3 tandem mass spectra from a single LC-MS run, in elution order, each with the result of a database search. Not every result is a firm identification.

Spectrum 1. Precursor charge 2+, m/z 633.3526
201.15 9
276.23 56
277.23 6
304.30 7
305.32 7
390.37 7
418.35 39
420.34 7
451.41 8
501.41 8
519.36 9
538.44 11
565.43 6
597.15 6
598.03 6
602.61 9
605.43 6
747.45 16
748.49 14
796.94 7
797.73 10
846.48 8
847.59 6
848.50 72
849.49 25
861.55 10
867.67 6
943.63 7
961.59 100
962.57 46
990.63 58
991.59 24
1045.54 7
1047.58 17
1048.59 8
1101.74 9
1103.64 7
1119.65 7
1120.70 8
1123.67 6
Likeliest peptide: [iTRAQ8plex]-LTDNLETR (fair)
Fragment annotation: [(276.23, "y2"), (390.37, "a1"), (418.35, "b1"), (501.41, "b2-18"), (519.36, "b2"), (747.45, "y6"), (748.49, "b4"), (848.50, "y7"), (849.49, "y7 13C"), (861.55, "b5"), (990.63, "b6"), (991.59, "b6 13C")]

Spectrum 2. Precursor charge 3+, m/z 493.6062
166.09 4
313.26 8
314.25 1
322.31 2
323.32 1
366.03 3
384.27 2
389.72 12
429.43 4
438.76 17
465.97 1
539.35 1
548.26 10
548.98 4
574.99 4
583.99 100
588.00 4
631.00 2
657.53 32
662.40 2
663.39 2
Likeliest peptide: unassigned

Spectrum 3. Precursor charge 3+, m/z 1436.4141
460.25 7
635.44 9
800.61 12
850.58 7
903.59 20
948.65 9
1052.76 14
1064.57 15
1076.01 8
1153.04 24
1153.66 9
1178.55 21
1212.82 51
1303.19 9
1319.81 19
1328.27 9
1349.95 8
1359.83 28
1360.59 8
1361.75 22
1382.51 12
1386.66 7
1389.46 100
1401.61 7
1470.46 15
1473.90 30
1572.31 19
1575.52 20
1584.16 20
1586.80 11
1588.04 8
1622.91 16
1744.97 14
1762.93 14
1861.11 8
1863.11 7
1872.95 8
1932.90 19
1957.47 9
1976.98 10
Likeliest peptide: none found

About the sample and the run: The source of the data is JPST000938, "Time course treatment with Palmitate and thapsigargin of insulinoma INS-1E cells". The biological source of the sample is Rattus rattus. Conditions of this sample: material: INS-1E insulinoma cells; strain: INS-1E. Proteins were proteolysed with trypsin. MS/MS on LTQ Orbitrap Velos, fragmentation by CID. Fragment tolerance: 0.5 m/z.